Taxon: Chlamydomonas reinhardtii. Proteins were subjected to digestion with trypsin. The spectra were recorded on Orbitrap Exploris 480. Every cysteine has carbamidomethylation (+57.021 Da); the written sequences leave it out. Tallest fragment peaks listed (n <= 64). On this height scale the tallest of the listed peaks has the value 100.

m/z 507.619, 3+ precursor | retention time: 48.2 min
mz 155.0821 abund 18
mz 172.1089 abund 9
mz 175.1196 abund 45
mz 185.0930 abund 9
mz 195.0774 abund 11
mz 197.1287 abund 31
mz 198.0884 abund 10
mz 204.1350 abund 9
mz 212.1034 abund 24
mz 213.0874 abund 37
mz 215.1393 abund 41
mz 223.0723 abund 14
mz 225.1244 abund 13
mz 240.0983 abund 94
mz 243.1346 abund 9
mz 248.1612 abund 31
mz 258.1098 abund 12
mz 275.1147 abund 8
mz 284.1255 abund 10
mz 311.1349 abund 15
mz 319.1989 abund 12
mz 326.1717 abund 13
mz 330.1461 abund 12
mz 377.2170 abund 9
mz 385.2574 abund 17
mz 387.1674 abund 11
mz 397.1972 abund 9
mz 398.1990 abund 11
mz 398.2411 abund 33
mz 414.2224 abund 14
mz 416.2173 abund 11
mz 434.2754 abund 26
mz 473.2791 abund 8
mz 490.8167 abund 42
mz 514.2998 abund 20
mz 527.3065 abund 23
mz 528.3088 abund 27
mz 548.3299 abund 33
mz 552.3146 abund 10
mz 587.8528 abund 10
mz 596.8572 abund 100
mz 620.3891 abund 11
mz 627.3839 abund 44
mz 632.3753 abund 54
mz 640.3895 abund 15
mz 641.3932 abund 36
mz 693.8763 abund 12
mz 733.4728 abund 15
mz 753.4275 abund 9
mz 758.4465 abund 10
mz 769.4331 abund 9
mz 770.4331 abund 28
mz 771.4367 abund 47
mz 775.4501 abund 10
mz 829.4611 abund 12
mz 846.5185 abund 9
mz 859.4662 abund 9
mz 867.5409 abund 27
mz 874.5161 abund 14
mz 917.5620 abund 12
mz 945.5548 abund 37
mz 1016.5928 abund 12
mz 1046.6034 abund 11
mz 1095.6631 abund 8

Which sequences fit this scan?
EQAPDLPRPVVATK - very high

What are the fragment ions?
240.0983 -> b2-H2O, 248.1612 -> y2, 258.1098 -> b2, 284.1255 -> int(APD), 311.1349 -> b3-H2O, 319.1989 -> y3, 326.1717 -> int(PDL), 398.2411 -> y11^3, 434.2754 -> y8^2, 490.8167 -> y9^2, 548.3299 -> y10^2, 587.8528 -> y11-H2O^2, 596.8572 -> y11^2, 620.3891 -> int(PRPVVA), 632.3753 -> y12^2, 867.5409 -> y8, 1095.6631 -> y10